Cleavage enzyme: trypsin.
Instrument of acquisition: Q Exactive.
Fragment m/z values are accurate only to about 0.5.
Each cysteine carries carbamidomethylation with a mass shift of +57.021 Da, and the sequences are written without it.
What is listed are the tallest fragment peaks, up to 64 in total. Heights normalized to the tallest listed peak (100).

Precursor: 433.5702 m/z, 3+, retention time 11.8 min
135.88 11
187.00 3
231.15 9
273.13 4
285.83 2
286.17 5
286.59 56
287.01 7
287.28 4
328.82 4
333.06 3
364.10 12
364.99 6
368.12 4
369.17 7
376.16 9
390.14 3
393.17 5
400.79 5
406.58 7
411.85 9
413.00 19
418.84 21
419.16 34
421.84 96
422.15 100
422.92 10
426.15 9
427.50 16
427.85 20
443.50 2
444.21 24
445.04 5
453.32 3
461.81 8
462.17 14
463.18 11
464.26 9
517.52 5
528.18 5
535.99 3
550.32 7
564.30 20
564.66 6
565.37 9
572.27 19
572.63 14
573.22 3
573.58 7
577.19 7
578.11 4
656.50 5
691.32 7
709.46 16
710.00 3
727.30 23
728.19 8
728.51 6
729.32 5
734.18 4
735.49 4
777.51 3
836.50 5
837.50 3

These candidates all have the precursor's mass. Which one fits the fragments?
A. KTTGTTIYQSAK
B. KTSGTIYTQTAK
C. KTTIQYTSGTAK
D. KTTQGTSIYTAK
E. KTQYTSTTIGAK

C, i.e. KTTIQYTSGTAK.

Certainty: 99%
What each peak is:
- Y immonium, 135.88
- b5(2+), 286.59
- y7(2+), 364.10
- b6(2+), 368.12
- y4, 376.16
- b7(2+), 419.16
- b4-H2O, 426.15
- p-H2O(3+), 427.85
- b4, 444.21
- b4 isotope, 445.04
- b8(2+), 462.17
- y5, 463.18
- y6, 564.30
- b5, 572.27
- y7, 727.30
- y7 isotope, 728.19
- b6, 735.49
- b7, 836.50
- b7 isotope, 837.50